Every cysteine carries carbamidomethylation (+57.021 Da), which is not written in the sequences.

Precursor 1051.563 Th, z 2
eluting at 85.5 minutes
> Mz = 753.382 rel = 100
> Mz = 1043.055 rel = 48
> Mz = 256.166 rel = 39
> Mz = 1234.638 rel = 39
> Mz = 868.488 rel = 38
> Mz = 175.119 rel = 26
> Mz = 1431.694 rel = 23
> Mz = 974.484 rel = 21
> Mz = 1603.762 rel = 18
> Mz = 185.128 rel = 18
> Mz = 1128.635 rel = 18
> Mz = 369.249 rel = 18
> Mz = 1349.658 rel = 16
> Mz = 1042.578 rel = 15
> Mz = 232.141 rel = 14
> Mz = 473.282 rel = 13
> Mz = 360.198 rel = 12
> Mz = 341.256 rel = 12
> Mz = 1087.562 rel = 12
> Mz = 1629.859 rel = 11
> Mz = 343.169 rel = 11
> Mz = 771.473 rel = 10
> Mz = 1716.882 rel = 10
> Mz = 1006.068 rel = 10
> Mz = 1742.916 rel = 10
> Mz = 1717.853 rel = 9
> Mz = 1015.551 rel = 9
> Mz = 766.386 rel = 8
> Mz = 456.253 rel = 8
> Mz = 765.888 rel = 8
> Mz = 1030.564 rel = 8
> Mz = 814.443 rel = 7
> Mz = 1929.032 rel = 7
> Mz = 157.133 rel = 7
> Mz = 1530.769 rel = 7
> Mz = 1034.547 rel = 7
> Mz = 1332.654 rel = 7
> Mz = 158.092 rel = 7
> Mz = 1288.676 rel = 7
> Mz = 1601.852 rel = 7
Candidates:
1) IAALIDRDFICNQVLQGR	0.50
2) LAALIDRDFICNQVLQGR	0.50
I/L variants: identical fragment masses.
Peak assignments for the leading candidate: 753.382 (y12^2), 1043.055 (p-NH3^2), 256.166 (b3), 1234.638 (y10), 868.488 (b8), 175.119 (y1), 974.484 (y8), 1603.762 (y13-NH3), 185.128 (b2), 1128.635 (b10), 369.249 (b4), 1349.658 (y11), 232.141 (y2), 473.282 (y4), 360.198 (y3), 341.256 (a4), 1087.562 (y9), 1629.859 (b14), 343.169 (y3-NH3), 1742.916 (b15), 1015.551 (b9), 766.386 (b13^2 13C), 456.253 (y4-NH3), 765.888 (b13^2), 814.443 (y7), 157.133 (a2), 1530.769 (b13), 158.092 (y1-NH3), 1288.676 (b11), 1601.852 (a14)

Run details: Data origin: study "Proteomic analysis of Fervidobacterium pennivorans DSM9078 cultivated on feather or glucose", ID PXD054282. Species: Fervidobacterium pennivorans DSM 9078. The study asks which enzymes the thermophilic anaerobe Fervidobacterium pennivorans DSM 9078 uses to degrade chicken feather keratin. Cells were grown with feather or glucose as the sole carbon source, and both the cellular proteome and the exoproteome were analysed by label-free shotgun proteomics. The digest was prepared with trypsin. Data were collected on Orbitrap Exploris 480.